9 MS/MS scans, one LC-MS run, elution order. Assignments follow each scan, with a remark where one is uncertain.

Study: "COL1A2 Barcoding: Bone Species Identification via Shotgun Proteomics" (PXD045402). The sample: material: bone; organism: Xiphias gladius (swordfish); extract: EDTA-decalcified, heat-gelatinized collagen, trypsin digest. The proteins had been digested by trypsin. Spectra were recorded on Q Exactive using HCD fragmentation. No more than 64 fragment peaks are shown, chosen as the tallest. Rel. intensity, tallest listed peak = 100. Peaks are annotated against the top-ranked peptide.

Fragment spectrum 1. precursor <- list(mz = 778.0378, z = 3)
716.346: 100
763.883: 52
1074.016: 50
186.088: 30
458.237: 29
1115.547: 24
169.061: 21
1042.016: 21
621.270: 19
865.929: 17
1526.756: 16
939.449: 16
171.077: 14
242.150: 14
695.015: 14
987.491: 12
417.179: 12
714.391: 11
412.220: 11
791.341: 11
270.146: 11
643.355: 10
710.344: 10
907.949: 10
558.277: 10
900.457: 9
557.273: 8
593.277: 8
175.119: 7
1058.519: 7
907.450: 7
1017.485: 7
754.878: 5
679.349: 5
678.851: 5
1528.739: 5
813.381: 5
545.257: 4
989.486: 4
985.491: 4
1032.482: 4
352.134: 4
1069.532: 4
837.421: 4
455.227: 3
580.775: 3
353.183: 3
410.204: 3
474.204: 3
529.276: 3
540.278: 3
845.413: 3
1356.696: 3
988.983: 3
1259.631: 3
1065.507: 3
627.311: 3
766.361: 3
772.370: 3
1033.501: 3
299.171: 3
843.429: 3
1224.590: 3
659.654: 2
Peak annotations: none made
Peptide candidates: unknown

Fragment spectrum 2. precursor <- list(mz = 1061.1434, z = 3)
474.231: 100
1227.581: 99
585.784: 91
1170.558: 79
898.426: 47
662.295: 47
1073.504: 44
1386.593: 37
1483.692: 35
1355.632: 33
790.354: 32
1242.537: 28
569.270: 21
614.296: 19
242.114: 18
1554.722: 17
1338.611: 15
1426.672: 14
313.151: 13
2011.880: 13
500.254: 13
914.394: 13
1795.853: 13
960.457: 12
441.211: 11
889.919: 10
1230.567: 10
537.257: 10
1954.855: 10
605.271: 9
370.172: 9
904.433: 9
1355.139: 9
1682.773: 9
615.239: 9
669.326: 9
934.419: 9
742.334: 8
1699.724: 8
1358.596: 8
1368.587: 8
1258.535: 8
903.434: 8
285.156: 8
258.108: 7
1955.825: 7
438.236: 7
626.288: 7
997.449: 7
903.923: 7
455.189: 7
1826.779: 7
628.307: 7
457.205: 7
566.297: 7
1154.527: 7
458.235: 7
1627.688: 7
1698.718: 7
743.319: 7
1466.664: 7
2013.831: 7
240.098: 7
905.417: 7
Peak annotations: 240.098 = b3-H2O; 242.114 = int(GAP[+15.9949]); 258.108 = b3; 313.151 = int(AGAP[+15.9949]); 455.189 = b6-H2O; 457.205 = y4-NH3; 474.231 = y4; 537.257 = y10++; 566.297 = int(PP[+15.9949]GLQG); 585.784 = y11++; 605.271 = y5; 614.296 = y12++; 662.295 = y6; 669.326 = y13-H2O++; 790.354 = y7; 903.434 = y8; 960.457 = y9; 1073.504 = y10; 1170.558 = y11; 1227.581 = y12; 1338.611 = y13-NH3; 1355.632 = y13; 1826.779 = b23; 1954.855 = b24; 2011.880 = b25
Peptide candidates: {"GSP[+15.9949]GSAGNDGAKGEAGAAGAP[+15.9949]GGQGPP[+15.9949]GLQGMP[+15.9949]GER": "35%"}

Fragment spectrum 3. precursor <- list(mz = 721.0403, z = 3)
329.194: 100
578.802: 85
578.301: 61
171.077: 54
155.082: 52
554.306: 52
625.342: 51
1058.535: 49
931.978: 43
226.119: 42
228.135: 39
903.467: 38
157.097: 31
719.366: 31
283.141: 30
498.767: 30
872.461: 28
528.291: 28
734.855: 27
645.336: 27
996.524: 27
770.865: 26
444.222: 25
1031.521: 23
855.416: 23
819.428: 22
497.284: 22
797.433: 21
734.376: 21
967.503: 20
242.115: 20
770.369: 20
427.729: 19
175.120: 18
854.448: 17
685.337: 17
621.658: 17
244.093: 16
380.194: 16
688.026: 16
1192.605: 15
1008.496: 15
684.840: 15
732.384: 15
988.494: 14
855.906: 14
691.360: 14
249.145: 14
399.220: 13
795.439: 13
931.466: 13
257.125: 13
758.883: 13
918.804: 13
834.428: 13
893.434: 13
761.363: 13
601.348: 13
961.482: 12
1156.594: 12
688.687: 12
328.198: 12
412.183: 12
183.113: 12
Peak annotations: 157.097 = b2; 175.120 = y1; 226.119 = int(AGP); 228.135 = b3; 242.115 = int(AGP[+15.9949]); 257.125 = int(GAAG); 283.141 = int(GPAG); 329.194 = y3; 399.220 = y8++; 427.729 = y9++; 444.222 = y4; 498.767 = y11++; 554.306 = y5-H2O; 645.336 = y22+++; 797.433 = y8; 854.448 = y9; 903.467 = y20++; 931.978 = y21++; 967.503 = y22++; 996.524 = y11; 1031.521 = y24++
Peptide candidates: {"VGAAGP[+15.9949]SGIVGP[+15.9949]P[+15.9949]GAAGPAGKDGPR": "35%"}

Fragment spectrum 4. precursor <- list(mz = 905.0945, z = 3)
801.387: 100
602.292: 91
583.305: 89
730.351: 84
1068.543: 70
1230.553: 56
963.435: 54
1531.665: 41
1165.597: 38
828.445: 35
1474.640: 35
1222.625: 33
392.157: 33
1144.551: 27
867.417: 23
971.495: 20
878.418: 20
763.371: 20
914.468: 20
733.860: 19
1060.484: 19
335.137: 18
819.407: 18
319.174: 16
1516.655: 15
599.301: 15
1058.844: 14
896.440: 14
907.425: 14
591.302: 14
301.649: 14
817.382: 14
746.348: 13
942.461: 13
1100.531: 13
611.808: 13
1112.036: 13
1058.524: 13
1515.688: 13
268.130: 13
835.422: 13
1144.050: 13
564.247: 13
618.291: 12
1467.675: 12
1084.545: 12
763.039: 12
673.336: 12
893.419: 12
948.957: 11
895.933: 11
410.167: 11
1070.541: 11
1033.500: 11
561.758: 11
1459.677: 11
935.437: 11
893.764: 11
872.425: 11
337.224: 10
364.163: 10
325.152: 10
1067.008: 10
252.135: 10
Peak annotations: 252.135 = int(GPP); 268.130 = int(GPP[+15.9949]); 301.649 = y6++; 319.174 = y3; 325.152 = int(GPP[+15.9949]G); 564.247 = b7-NH3; 583.305 = y13++; 602.292 = y6; 611.808 = y14++; 673.336 = y7; 730.351 = y8; 733.860 = y16++; 746.348 = b16++; 801.387 = y9; 835.422 = y19-CH4SO++; 867.417 = y19++; 895.933 = y20++; 896.440 = y20++ 13C; 914.468 = y10; 963.435 = b11-NH3; 971.495 = y11; 1060.484 = b12-NH3; 1067.008 = y23++; 1068.543 = y12; 1165.597 = y13; 1222.625 = y14; 1230.553 = b14-NH3; 1474.640 = b16-NH3; 1531.665 = b17-NH3
Peptide candidates: {"QGPGGPSGERGPP[+15.9949]GPM[+15.9949]GPPGLAGAPGESGR": "20%", "QGPGGPSGERGPP[+15.9949]GP[+15.9949]MGPPGLAGAPGESGR": "20%"}
The fragments leave the site open.

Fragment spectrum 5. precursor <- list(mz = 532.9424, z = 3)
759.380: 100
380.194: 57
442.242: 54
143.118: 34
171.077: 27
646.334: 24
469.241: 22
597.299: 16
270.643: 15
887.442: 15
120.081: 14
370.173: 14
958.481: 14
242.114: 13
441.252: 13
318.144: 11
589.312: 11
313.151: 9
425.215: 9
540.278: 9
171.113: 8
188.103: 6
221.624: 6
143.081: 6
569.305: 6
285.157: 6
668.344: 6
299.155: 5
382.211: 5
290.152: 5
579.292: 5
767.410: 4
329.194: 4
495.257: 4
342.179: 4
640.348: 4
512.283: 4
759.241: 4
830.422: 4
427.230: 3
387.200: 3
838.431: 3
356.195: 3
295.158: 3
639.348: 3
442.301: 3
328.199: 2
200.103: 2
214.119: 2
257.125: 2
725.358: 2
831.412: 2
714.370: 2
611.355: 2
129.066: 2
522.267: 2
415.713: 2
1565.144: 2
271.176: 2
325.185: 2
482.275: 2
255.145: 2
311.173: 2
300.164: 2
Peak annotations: 120.081 = F immonium; 129.066 = b2; 143.081 = int(AA); 143.118 = int(GL-CO); 171.077 = int(P[+15.9949]G); 171.113 = int(GL); 200.103 = b3; 221.624 = y4++; 242.114 = int(GAP[+15.9949]); 255.145 = y2-NH3; 257.125 = b4; 285.157 = int(GVAG); 295.158 = y5++; 313.151 = int(AGAP[+15.9949]); 318.144 = int(P[+15.9949]GF); 329.194 = y3; 380.194 = y7++; 415.713 = y8++; 425.215 = y4-NH3; 442.242 = y4; 469.241 = int(P[+15.9949]GVAGA); 512.283 = a7; 522.267 = b7-H2O; 540.278 = b7; 589.312 = y5; 611.355 = a8; 639.348 = b8; 646.334 = y6; 759.380 = y7; 767.410 = b10; 830.422 = y8; 887.442 = y9; 958.481 = y10
Peptide candidates: {"GAAGLP[+15.9949]GVAGAP[+15.9949]GFP[+15.9949]GPR": "70%"}

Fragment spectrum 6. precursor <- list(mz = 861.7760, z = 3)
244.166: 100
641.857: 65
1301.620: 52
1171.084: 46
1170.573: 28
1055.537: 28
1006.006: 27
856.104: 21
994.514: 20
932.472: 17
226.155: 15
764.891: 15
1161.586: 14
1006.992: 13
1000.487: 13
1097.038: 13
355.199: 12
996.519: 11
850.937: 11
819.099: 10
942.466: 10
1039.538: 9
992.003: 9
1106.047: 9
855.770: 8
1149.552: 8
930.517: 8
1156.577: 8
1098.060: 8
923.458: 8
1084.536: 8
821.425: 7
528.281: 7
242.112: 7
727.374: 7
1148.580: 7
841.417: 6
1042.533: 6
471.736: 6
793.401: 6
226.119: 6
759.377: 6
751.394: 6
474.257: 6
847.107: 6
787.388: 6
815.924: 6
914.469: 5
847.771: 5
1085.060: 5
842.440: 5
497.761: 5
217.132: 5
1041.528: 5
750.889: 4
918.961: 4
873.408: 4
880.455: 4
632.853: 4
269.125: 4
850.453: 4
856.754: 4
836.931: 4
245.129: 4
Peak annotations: none made
Peptide candidates: no reliable match

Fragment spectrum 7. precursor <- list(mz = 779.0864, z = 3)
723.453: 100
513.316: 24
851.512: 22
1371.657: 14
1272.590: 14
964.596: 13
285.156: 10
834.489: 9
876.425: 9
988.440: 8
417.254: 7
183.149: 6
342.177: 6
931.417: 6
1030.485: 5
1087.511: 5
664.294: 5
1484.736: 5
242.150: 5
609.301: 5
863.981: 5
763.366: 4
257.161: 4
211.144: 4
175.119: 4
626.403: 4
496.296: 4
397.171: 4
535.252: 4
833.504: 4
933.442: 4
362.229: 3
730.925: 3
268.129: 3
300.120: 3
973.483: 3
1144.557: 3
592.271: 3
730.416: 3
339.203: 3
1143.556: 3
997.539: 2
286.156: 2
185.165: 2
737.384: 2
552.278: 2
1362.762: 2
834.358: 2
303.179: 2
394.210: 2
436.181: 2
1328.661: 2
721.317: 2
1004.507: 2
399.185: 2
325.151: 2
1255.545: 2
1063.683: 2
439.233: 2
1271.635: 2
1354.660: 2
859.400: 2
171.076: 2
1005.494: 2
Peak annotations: 171.076 = int(P[+15.9949]G); 175.119 = y1; 183.149 = int(PL-CO); 211.144 = int(PL); 242.150 = int(IQ); 257.161 = y4++; 268.129 = b3-NH3; 285.156 = b3; 300.120 = int(P[+15.9949]GE); 303.179 = y2; 325.151 = b4-NH3; 339.203 = int(IQP); 342.177 = b4; 362.229 = y6++; 397.171 = int(PP[+15.9949]GE); 399.185 = int(P[+15.9949]GEV); 439.233 = b5; 513.316 = y4; 535.252 = b6-NH3; 552.278 = b6; 592.271 = b7-NH3; 609.301 = b7; 626.403 = y5; 723.453 = y6; 730.416 = y13++; 834.489 = y7-NH3; 851.512 = y7; 859.400 = b10-NH3; 863.981 = y16++; 876.425 = b10; 964.596 = y8; 973.483 = b11; 997.539 = y19++; 1143.556 = b13; 1144.557 = b13 13C; 1272.590 = b14; 1371.657 = b15; 1484.736 = b16
Peptide candidates: {"GVQGPP[+15.9949]GPP[+15.9949]GPP[+15.9949]GEVIQPLPIQR": "70%"}

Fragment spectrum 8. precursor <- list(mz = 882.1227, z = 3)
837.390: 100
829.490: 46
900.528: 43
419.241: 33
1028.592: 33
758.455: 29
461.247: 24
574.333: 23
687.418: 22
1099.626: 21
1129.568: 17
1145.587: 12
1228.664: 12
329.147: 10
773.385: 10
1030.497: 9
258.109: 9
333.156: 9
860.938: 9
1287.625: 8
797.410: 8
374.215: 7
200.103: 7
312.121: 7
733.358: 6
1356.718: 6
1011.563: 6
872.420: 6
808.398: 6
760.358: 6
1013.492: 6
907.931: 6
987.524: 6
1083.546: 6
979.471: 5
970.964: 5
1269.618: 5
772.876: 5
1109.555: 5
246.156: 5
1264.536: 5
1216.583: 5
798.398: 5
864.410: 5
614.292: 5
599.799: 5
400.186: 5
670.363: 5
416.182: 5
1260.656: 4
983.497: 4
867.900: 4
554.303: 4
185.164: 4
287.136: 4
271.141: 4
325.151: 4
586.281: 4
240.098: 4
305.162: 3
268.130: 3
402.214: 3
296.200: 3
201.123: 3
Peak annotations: 200.103 = int(AQ); 201.123 = int(LS); 240.098 = int(QE-H2O); 246.156 = y2; 258.109 = int(QE); 271.141 = int(AQA); 287.136 = int(SAQ); 296.200 = int(PVV); 305.162 = a3; 329.147 = int(AQE); 333.156 = b3; 374.215 = y3; 400.186 = int(AQEA); 461.247 = y4; 574.333 = y5; 599.799 = b13-H2O++; 670.363 = y13-NH3++; 687.418 = y6; 758.455 = y7; 772.876 = b16++; 808.398 = b17++; 829.490 = y8; 872.420 = b18++; 900.528 = y9; 907.931 = b19++; 1011.563 = y10-NH3; 1028.592 = y10; 1030.497 = b11; 1083.546 = b23-NH3++; 1099.626 = y11; 1129.568 = b12; 1216.583 = b13; 1228.664 = y12; 1269.618 = b14-H2O; 1287.625 = b14; 1356.718 = y13
Peptide candidates: {"FGQSGGDKGPVVSAQEAQAAAILSQAR selected as M+1": "99%"}

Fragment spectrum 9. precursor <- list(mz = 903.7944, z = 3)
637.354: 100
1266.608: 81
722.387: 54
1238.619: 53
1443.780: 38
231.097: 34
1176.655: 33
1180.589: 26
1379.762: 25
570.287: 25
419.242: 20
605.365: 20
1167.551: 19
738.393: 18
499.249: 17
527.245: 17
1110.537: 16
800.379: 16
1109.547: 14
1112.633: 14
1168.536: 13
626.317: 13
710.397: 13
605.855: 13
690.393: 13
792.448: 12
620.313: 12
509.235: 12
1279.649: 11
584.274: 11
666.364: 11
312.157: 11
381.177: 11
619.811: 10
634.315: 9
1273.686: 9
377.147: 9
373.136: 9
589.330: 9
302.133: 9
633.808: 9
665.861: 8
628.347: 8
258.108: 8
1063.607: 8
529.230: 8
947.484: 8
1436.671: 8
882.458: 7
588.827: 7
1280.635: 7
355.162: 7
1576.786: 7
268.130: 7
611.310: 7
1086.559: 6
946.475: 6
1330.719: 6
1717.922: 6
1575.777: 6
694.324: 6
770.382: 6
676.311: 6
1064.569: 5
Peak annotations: 258.108 = int(P[+15.9949]GS); 268.130 = int(P[+15.9949]GP); 373.136 = int(P[+15.9949]GSD); 381.177 = int(P[+15.9949]GPP[+15.9949]); 419.242 = y3; 529.230 = int(P[+15.9949]GSDGV); 584.274 = b13++; 588.827 = y10++; 589.330 = y10++ 13C; 628.347 = y11-H2O++; 633.808 = b14++; 634.315 = b14++ 13C; 637.354 = y11++; 665.861 = y12++; 666.364 = y12++ 13C; 690.393 = y13-CH4SO++; 710.397 = a8; 722.387 = y13++; 738.393 = b8; 792.448 = y6; 882.458 = p-CH4SO+++; 1063.607 = y9; 1110.537 = b12; 1167.551 = b13; 1176.655 = y10; 1238.619 = a14; 1266.608 = b14; 1273.686 = y11; 1330.719 = y12; 1436.671 = b16; 1443.780 = y13
Peptide candidates: {"GP[+15.9949]P[+15.9949]GRAGIP[+15.9949]GSDGVP[+15.9949]GPP[+15.9949]GTILM[+15.9949]LPFR": "35%"}